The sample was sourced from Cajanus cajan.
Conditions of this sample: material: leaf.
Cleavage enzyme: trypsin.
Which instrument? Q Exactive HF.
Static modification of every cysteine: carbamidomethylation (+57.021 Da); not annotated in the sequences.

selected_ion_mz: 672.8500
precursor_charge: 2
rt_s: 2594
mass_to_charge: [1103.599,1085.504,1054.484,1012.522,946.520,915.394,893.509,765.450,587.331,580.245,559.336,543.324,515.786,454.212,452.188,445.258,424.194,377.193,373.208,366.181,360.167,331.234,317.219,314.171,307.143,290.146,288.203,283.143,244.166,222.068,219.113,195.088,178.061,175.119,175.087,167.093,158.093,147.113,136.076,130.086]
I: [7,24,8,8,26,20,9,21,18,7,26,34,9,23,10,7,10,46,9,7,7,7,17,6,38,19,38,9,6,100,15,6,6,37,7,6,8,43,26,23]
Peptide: GGAEHQTYALGIK - 99%
Modifications: none
Formula: C59H93N17O19
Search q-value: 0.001
Source protein: Electron transfer flavoprotein-ubiquinone oxidoreductase (KK1_013838, A0A151SUH5)
Precursor neutral mass: 1343.685 Da
Peak assignments:
130.086	y1-NH3
136.076	imm. Y
147.113	y1
158.093	a3
317.219	y3
424.194	a5
452.188	b5
515.786	y9^2+
580.245	b6
765.450	y7
893.509	y8
915.394	b9
1085.504	b11